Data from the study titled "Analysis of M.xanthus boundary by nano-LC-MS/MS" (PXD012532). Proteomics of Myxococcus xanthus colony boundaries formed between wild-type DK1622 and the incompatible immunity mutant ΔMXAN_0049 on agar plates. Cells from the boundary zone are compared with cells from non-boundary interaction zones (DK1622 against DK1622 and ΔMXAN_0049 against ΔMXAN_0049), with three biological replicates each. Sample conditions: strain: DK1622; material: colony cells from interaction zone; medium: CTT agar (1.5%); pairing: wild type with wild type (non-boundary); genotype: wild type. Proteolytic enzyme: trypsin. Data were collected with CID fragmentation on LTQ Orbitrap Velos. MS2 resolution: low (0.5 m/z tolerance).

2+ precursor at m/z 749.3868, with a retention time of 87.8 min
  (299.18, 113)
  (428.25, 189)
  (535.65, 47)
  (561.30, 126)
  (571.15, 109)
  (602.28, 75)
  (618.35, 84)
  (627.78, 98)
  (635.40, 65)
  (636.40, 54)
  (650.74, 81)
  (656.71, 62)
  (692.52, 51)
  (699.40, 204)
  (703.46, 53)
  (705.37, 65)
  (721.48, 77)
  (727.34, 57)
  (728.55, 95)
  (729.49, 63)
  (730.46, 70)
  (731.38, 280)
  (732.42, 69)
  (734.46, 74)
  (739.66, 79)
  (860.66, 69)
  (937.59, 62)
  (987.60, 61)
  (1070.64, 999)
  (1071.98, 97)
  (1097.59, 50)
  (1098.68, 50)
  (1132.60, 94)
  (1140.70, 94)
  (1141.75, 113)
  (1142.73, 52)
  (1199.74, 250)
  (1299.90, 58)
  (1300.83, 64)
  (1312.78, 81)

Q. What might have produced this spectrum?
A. NALEPILWAEADR (almost certain)

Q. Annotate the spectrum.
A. 561.30 = y5; 1070.64 = y9; 1199.74 = y10; 1312.78 = y11; 692.52 = y12(2+); 299.18 = b3; 428.25 = b4; 937.59 = b8; 730.46 = y6-17; 734.46 = b7-17

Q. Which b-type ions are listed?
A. b3, b4 and b8.